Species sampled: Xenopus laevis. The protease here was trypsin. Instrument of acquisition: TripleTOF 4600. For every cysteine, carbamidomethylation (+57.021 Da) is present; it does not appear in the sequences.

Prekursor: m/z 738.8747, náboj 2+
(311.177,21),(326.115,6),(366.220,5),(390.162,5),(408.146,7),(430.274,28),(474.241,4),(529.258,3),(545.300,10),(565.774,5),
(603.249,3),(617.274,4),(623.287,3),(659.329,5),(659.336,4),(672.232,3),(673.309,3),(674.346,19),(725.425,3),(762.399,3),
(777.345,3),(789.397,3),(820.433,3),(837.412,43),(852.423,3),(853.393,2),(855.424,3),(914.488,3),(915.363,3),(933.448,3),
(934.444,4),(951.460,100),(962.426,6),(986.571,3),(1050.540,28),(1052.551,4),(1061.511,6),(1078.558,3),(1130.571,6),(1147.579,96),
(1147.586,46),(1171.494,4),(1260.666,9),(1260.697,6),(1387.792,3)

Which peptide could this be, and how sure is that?
ESLPVNYEDLAAR [99%]

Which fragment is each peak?
y4 430.274
y5 545.300
y10-NH3^2 565.774
y6 674.346
y7 837.412
y8-H2O 933.448
y8-NH3 934.444
y8 951.460
y9 1050.540
y10 1147.579
y11 1260.666

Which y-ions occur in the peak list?
y4, y5, y6, y7, y8, y9, y10 and y11.

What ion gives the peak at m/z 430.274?
The ion observed at m/z 430.274 is y4. It represents the last 4 residues (LAAR), charge 1+.